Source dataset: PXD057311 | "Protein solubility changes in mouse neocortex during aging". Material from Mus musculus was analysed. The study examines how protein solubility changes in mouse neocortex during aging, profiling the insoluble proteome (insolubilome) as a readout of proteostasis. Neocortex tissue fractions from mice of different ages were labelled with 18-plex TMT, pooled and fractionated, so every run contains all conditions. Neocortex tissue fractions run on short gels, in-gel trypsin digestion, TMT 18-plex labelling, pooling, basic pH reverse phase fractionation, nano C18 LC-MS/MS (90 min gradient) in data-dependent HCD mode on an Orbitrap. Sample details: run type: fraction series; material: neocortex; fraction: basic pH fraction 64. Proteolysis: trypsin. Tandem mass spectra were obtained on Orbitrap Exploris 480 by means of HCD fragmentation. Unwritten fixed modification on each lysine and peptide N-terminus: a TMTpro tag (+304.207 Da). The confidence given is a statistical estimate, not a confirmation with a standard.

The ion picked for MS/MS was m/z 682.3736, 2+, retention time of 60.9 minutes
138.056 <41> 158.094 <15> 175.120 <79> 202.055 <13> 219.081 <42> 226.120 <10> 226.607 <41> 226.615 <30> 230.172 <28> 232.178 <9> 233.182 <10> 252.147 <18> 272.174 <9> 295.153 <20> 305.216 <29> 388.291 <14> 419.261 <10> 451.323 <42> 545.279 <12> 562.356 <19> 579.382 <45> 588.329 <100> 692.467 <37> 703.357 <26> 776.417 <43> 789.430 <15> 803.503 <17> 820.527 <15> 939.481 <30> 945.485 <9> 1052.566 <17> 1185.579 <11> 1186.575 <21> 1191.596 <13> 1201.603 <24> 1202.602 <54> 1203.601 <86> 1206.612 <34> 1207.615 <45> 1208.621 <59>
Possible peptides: {"NIEDYIHR": 0.99}
PTMs: only the fixed ones
Elemental formula: C54[13C]7H95N15[15N]2O18
Calculated mass: 1362.7217 Da
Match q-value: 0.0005
Observed mass: 1362.733 Da
Residues the ladder does not order: I2-E3
Fragment annotation: 175.120 (y1); 588.329 (y4); 703.357 (y5); 945.485 (y7); 419.261 (b1); 776.417 (b4); 939.481 (b5); 1052.566 (b6); 158.094 (y1-NH3); 295.153 (y2-NH3); 305.216 (cleaved tag)